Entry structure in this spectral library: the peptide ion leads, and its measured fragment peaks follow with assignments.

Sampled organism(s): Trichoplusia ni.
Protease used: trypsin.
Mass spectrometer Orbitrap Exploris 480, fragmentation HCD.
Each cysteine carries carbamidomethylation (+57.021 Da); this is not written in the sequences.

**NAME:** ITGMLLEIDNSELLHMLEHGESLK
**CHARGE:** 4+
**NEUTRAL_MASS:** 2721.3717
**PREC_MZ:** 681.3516
mz  Rel. Int.  ion
129.102  87  y(1)-H2O
130.065  100
142.123  186
147.113  92  y(1)
159.091  269
161.074  85  GM-CO internal
181.061  88
187.144  437  a(2)
189.069  179  GM internal
197.128  158  b(2)-H2O
199.108  93
199.180  224  LL-CO internal
215.139  512  b(2)
216.098  322
227.102  199
227.175  160  LL internal
243.134  271  LE internal
254.149  198  b(3)-H2O
272.160  144  b(3)
290.117  264  TGM internal
302.153  221  GML internal
327.202  116
346.198  646
347.229  94  y(3)
375.206  168  a(4)
403.200  182  b(4)
488.290  96  a(5)
515.787  109
516.285  180  b(5)
523.298  153
533.292  180  y(5)
563.293  120
590.792  185  y(10)²⁺
594.334  138
645.329  83
647.335  91  y(11)²⁺
670.351  181  y(6)
691.388  1000
703.878  137  y(12)²⁺
758.413  85  b(7)
768.393  90  y(13)²⁺
799.394  114  y(7)
804.479  107
811.913  208  y(14)²⁺
868.937  216  y(15)²⁺
869.434  252  y(15)²⁺ M+1
912.476  181  y(8)
917.936  145  y(16)-NH3²⁺
926.449  448  y(16)²⁺
974.476  123  y(17)-NH3²⁺
982.990  355  y(17)²⁺
983.491  503  y(17)²⁺ M+1
1030.573  259
1038.504  90  y(18)-H2O²⁺
1039.002  157  y(18)-NH3²⁺
1043.520  257  y(9)
1047.512  365  y(18)²⁺
1095.547  84  b(19)²⁺
1104.055  222  y(19)²⁺
1180.575  283  y(10)
1182.568  88
1293.658  158  y(11)
1294.678  88
1295.642  92
//
Probability correct: 0.99

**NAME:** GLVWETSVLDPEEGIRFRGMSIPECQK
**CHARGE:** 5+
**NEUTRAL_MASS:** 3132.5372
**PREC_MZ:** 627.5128
mz  Rel. Int.  ion
127.087  58
129.102  81  y(1)-H2O
130.065  26
130.086  40  y(1)-NH3
133.043  38  immonium C(cam)
143.118  265  a(2)
147.113  77  y(1)
159.092  122  immonium W
159.113  53  SV-CO internal
171.113  136  b(2)
185.165  27
187.107  29  SV internal
201.123  33  SI internal
216.102  27
225.160  26
229.118  46  LD internal
258.145  30  y(2)-NH3
258.161  43  VW-CO internal
270.145  25
270.181  56  b(3)
286.155  70  VW internal
316.129  63  WE internal
331.152  49  y(5)²⁺
339.203  27
394.176  37
399.161  31
417.174  25  WET internal
435.201  50  y(3)
509.252  88
509.503  88
560.622  29
603.307  37  y(15)³⁺
646.320  34  y(16)³⁺
661.298  86  y(5)
672.993  95
678.668  1000  y(17)³⁺
687.352  59
711.335  31
717.010  281  y(18)³⁺
737.362  33
744.863  28
745.368  30
754.705  346  y(19)³⁺
773.383  32  b(7)
787.728  64  y(20)³⁺
800.401  78
816.739  42  y(21)³⁺
817.073  80  y(21)³⁺ M+1
834.909  30
850.422  59  y(22)³⁺
854.441  35  b(8)-H2O
857.915  31
866.418  29
880.415  37
887.430  30
893.435  26  y(23)³⁺
914.458  31
930.450  31
944.446  46
1002.458  24
1008.985  36  y(17)-NH3²⁺
1017.497  139  y(17)²⁺
1075.012  43  y(18)²⁺
1131.549  31  y(19)²⁺
//
Probability correct: 0.99